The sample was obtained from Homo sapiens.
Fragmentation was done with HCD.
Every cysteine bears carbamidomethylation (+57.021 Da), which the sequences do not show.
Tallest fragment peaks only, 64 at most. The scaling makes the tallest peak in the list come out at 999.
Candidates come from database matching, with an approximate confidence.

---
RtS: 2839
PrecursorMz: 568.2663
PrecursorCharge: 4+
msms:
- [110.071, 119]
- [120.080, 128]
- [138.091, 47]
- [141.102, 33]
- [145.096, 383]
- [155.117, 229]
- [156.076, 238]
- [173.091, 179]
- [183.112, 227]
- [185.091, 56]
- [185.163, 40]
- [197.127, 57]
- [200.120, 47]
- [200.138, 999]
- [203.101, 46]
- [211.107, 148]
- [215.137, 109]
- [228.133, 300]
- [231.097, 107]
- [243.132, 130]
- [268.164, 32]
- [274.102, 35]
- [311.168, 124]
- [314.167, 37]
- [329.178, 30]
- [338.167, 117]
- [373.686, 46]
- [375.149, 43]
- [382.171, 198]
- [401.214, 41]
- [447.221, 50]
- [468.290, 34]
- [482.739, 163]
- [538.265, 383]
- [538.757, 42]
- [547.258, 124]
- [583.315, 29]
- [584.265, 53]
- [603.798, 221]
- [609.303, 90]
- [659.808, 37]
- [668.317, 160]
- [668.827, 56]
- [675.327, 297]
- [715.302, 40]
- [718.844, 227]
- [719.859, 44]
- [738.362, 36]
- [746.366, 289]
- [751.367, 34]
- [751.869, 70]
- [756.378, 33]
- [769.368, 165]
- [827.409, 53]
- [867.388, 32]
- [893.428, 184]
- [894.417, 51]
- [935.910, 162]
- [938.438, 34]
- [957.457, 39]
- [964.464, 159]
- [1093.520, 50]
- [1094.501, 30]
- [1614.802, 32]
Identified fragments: 156.08 [y1 +H], 382.17 [y3 +PE], 538.27 [y4 +R], 675.33 [y5 +H], 338.17 [y5 2+], 746.37 [y6 +A], 373.69 [y6 2+], 893.43 [y7 +F], 447.22 [y7 2+], 964.46 [y8 +A], 482.74 [y8 2+], 1093.52 [y9 +E], 547.26 [y9 2+], 603.80 [y10 2+ +L], 668.32 [y11 2+ +E], 718.84 [y12 2+ +T], 769.37 [y13 2+ +T], 935.91 [y16 2+ +SDM], 228.13 [b2 +NL], 329.18 [b3 +T], 659.81 [y11-NH3 2+], 211.11 [b2-NH3], 311.17 [b3-H2O], 584.27 [b6-H2O], 715.30 [b7-H2O], 200.14 [a2], 145.10 [int TA-CO], 173.09 [int TA], 185.09 [int TT-H2O], 197.13 [int LT-H2O], 203.10 [int TT], 215.14 [int LT], 231.10 [int TE], 243.13 [int EL], 274.10 [int ASD], 314.17 [int LEA], 375.15 [int TASD], 110.07 [Imm-H], 120.08 [Imm-F]
Best match: NLTASDMTTELEAFAHRPEH (confidence 99%)
Formula: C96H148N28O34S
Mass error: -3.2 ppm
Share of listed intensity explained: 82%
Bond coverage: 15 of 19
Protein match: Caspase-1 (CASP1, P29466)
Precursor neutral mass: 2269.036 Da